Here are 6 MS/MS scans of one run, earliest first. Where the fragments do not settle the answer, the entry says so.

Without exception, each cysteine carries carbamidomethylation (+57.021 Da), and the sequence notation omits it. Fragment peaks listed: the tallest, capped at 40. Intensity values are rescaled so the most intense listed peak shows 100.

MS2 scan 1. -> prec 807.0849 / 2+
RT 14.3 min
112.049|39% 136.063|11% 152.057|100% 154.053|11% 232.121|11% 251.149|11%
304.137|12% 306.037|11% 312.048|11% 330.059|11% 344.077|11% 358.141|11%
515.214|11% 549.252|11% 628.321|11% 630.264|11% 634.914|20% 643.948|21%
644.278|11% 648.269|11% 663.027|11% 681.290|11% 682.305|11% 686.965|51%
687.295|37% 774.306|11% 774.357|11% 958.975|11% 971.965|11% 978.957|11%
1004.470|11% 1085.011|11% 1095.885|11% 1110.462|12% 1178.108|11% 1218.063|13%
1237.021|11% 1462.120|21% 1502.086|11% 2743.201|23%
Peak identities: none made
Leading candidate: unidentified

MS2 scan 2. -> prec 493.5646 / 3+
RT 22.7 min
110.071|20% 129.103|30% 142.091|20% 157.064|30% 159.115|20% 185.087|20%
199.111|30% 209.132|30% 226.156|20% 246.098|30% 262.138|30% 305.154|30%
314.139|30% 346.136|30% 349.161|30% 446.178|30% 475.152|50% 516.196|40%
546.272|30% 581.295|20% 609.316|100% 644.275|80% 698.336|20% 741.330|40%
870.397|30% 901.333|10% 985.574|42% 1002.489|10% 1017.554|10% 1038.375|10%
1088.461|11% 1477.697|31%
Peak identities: none made
Leading candidate: none found

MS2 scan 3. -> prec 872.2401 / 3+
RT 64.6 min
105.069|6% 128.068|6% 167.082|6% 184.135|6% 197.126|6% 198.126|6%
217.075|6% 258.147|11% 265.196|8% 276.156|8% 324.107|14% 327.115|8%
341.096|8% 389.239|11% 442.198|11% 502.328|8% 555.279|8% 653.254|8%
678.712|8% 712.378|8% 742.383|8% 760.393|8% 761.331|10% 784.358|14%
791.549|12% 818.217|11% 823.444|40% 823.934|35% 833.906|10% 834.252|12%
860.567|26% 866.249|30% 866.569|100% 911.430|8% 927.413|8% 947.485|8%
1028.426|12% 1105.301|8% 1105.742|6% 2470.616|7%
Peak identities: none made
Leading candidate: not identified

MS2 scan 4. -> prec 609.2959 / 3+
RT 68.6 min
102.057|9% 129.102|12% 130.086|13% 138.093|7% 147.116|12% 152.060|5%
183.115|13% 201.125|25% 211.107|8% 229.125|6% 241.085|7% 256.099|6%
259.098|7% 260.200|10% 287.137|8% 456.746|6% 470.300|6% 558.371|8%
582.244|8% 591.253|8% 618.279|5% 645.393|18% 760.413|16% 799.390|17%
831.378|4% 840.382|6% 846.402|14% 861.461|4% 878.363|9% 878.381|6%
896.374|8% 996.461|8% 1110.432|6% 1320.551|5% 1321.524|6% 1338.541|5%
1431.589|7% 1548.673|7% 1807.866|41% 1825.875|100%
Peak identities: none made
Leading candidate: no peptide assigned

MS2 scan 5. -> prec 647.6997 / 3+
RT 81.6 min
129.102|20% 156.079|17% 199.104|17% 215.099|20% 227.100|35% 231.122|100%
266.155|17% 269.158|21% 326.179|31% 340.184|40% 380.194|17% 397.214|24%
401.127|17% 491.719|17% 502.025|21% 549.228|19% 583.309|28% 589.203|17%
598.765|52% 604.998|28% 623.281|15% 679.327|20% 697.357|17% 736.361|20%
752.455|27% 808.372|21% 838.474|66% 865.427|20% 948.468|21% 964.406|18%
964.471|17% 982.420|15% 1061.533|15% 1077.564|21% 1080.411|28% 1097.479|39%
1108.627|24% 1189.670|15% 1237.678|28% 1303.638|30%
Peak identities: 752.46 = y6, 1108.63 = y10, 1237.68 = y11 +E, 838.47 = y15²⁺, 605.00 = y16³⁺ +H, 266.16 = b2 +KH, 948.47 = b8, 129.10 = y1-H2O
Leading candidate: KHPELVEDGAIHIEIIK
Estimated confidence: 0.90

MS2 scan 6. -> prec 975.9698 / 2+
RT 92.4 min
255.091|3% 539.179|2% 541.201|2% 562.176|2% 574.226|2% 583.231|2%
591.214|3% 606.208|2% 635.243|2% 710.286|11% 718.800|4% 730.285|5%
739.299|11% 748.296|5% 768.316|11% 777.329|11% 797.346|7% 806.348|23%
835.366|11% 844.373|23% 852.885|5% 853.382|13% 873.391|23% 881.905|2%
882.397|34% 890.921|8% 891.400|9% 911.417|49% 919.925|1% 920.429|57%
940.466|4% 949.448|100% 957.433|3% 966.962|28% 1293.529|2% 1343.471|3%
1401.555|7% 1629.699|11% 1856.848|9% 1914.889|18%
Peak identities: none made
Leading candidate: no reliable match

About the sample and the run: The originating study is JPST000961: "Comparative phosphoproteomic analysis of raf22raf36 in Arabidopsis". The specimen is from Arabidopsis thaliana. enzyme=trypsin. The mass spectrometer used for acquisition was TripleTOF 5600.